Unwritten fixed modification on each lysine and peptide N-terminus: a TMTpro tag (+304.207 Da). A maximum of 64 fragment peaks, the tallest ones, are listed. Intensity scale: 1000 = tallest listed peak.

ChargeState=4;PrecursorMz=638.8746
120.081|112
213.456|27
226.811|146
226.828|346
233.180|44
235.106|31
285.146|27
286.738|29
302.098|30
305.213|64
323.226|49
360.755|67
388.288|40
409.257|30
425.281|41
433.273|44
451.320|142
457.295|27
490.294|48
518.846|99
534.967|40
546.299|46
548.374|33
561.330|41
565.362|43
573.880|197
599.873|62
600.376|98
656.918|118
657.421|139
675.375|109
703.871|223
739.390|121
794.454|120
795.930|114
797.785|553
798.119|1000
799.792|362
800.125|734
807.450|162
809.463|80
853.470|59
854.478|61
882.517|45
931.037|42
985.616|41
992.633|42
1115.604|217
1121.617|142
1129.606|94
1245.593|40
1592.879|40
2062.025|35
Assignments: y3 2+ +KLR 360.755 | y4 2+ +E 425.281 | y7 2+ +ALI 573.880 | b1 +Q 433.273 | b2 +G 490.294 | b3 +A 561.330 | b4 +N 675.375 | b7 2+ +PYR 546.299 | b10 2+ +VTD 703.871 | b11 2+ +A 739.390 | b12 2+ +L 795.930 | y7-NH3 2+ 565.362 | y12-NH3 2+ 882.517 | y13-NH3 2+ 931.037 | cleaved tag 305.213
Proposed peptide: QGANPYRVTDALIEKLR (confident, 99%)
PTMs: only the fixed ones | Formula: C101[13C]14H192N28[15N]4O32 | Calculated mass: 2551.4732 Da | Precursor mass error: -1.5 ppm | Share of listed intensity explained: 19% | Backbone bonds with an ion: 10 of 16 | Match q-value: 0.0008 | Species: Bdellovibrio bacteriovorus | Observed mass: 2551.469 Da

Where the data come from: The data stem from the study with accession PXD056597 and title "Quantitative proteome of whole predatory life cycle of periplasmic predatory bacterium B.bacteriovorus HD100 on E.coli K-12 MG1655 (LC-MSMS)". The sample comes from Bdellovibrio bacteriovorus HD100. Sample conditions: strain: HD100 and K-12 MG1655; material: cell pellet; genotype: wild type; medium: Ca/HEPES buffer. The protease used was trypsin. Which instrument? Orbitrap Fusion Lumos.